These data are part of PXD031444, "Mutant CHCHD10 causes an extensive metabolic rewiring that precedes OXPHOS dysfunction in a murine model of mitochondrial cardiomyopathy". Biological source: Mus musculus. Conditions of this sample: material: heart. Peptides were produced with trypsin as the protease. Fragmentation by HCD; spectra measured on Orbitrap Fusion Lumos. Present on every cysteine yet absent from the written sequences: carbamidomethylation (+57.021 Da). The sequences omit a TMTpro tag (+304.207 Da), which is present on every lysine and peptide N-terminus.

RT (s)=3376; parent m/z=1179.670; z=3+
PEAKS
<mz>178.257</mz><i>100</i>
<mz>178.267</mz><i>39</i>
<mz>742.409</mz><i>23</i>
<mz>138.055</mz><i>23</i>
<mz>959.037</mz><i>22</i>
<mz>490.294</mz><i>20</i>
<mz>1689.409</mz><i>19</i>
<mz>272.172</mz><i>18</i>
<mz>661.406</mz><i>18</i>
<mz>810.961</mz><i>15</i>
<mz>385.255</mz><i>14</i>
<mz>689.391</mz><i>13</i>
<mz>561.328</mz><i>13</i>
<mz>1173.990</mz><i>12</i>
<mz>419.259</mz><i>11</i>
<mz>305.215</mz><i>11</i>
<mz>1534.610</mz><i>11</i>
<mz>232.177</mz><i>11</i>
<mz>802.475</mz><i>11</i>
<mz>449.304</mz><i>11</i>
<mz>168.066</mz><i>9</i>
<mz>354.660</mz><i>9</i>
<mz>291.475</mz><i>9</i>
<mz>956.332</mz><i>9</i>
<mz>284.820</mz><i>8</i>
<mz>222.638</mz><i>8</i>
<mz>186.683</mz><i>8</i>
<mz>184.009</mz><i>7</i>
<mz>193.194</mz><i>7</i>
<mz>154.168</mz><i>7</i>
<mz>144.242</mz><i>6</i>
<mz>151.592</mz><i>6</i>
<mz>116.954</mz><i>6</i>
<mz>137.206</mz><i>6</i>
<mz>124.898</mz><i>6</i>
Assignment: NAAGAISKPSDSTGPITAKDEVELPR - 90%
Molecular formula: C135[13C]21H261N35[15N]6O50; Share of listed intensity explained: 38%; Cleavages seen: 10 of 25; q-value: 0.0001; Protein: Titin (Ttn, A2ASS6); Location: 25388-25413; Species: Mus musculus; Order not fixed by the main ion series: G4-A5, S7-K8, P9-D11, S12-D20, E21-E23, P25-R26
Fragment matches:
272.172  y2
305.215  intact tag
385.255  y3
419.259  b1
490.294  b2
561.328  b3
661.406  b8 2+
689.391  b5
742.409  y6
802.475  b6
810.961  b11 2+
959.037  y15 2+
1173.990  precursor-NH3 3+